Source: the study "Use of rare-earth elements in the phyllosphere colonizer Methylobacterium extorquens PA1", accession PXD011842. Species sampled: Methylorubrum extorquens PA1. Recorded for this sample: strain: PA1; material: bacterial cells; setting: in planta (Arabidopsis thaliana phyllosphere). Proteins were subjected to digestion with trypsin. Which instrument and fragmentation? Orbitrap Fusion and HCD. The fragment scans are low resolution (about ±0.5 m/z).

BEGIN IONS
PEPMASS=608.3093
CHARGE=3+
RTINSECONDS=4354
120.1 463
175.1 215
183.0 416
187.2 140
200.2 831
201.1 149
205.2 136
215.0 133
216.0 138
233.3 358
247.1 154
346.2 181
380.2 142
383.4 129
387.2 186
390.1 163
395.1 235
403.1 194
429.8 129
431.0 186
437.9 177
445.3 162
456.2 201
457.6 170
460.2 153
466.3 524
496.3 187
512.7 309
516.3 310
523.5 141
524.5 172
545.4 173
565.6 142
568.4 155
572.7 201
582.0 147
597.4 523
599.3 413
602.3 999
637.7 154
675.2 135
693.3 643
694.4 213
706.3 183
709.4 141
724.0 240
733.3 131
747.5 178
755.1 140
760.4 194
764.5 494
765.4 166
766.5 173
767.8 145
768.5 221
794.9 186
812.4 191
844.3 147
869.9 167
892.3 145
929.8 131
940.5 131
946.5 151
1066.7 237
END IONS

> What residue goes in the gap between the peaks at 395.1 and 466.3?
The spacing of 71.2 matches alanine (A), whose residue mass is 71.0.

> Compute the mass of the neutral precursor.
Mass (neutral) 1821.906 Da, computed as (m/z − 1.00728) × 3.

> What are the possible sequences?
AQVMDVLSSQANLAGYR
Reliability: confident, 99%
Other candidates: n/a

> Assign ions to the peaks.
[(175.1, "y1"), (183.0, "b2-NH3"), (200.2, "b2"), (395.1, "y3"), (466.3, "y4"), (545.4, "b5"), (602.3, "p-H2O^3"), (693.3, "y6"), (694.4, "y6 isotope"), (747.5, "y7-NH3"), (764.5, "y7"), (765.4, "y7 isotope"), (812.4, "y15^2"), (844.3, "b8"), (892.3, "y8"), (1066.7, "y10")]

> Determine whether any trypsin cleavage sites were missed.
No missed sites.

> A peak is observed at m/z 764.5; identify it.
The ion at m/z 764.5 is y7, corresponding to the last 7 residues (ANLAGYR), charge 1+.

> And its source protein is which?
NAD(P) transhydrogenase subunit alpha part 1 (BK022_05945, A0A1S1P313), residues 126 to 142; it is shared, with other genes numbering 1.

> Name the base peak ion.
m/z 602.3: p-H2O^3, the whole peptide after loss of water.